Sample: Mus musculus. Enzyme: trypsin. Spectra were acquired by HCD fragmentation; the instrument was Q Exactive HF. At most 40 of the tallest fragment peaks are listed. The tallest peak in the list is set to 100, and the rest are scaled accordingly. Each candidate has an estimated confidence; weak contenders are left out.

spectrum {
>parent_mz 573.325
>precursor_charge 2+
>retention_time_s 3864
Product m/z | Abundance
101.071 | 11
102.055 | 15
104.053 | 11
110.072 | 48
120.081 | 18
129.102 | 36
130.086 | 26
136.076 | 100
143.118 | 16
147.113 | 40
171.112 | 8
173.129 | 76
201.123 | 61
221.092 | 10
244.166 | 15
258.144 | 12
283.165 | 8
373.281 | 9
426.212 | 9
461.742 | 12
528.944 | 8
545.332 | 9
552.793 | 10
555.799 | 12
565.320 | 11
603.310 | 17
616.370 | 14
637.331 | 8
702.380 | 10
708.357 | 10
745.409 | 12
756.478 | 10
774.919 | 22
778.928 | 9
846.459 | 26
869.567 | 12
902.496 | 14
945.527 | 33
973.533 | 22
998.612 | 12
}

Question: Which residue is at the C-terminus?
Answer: K = lysine.

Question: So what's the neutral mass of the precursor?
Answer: Mass (neutral) 1144.635 Da, computed as (m/z − 1.00728) × 2.

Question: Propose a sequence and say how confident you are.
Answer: TVVTEAGN[Deamidated]LLK
Confidence: confident

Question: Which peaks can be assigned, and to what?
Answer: y1 at 147.113 | y3 at 373.281 | y5 at 545.332 | y6 at 616.370 | y7 at 745.409 | y8 at 846.459 | y9 at 945.527 | b2 at 201.123 | y1-H2O at 129.102 | y1-NH3 at 130.086 | a2 at 173.129 | E immonium at 102.055